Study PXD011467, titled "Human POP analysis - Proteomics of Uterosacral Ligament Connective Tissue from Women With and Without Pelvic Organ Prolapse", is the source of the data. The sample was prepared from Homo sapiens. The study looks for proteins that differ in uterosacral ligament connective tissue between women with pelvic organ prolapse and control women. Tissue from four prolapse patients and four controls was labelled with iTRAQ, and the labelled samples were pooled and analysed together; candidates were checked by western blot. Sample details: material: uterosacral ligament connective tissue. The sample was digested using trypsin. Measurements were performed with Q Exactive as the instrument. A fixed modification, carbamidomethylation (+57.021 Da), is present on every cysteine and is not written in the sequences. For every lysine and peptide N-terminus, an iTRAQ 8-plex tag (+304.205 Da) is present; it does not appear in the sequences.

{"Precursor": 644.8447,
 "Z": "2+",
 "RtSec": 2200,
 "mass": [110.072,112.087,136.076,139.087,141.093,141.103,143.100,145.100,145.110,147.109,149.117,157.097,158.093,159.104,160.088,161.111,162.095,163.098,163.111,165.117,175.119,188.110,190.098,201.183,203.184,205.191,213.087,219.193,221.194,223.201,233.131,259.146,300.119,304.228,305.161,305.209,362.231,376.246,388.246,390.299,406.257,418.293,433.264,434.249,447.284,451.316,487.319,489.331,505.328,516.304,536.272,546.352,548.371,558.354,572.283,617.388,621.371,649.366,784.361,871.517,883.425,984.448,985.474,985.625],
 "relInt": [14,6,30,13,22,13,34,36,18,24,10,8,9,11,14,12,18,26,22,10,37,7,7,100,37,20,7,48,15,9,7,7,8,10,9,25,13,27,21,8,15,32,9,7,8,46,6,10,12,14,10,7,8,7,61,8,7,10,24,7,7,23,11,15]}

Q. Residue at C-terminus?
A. R (arginine).

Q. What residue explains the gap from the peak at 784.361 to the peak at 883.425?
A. The step is 99.064; valine (V) has residue mass 99.068 and matches it.

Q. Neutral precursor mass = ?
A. Subtract 1.00728 from the m/z and multiply the result by 2: 1287.675 Da.

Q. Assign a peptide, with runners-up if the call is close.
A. TVPDSYFR
Estimated confidence: 95%

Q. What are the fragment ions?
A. y1 at 175.119; y4 at 572.283; y6 at 784.361; y7 at 883.425; b1 at 406.257; b2 at 505.328; y1-NH3 at 158.093; y2-NH3 at 305.161; b2-H2O at 487.319; imm. R-NH3 at 112.087; imm. Y at 136.076

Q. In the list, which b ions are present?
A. b1 and b2.

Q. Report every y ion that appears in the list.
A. y1, y4, y6 and y7.

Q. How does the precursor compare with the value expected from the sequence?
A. The calculated m/z is 644.8456, so the error is -1.4 ppm.